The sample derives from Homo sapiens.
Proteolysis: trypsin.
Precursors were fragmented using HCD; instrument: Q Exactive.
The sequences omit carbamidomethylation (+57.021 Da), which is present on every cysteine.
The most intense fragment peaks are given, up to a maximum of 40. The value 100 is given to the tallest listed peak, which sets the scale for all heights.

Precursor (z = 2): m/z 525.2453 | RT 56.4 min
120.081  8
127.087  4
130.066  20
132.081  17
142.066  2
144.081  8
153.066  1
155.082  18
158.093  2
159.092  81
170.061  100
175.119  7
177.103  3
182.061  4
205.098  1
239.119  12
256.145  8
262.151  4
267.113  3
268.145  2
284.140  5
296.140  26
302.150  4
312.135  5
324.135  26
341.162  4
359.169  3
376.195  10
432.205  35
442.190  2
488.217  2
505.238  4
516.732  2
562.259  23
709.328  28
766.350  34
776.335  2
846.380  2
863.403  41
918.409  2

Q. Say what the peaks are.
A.
y1	175.12
y2	262.15
y3	376.20
y4	505.24
y5	562.26
y6	709.33
y7	766.35
y8	863.40
y8^2+	432.21
b2	284.14
b3	341.16
y1-NH3	158.09
y3-NH3	359.17
y8-NH3	846.38
a2	256.15
precursor-NH3^2+	516.73
PG-CO internal	127.09
PG internal	155.08
GF-CO internal	177.10
GF internal	205.10
PGF internal	302.15
PGFGE internal	488.22
imm(F)	120.08
imm(W)	159.09

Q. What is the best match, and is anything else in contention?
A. WPGFGENSR, 99%

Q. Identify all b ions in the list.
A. b2 and b3.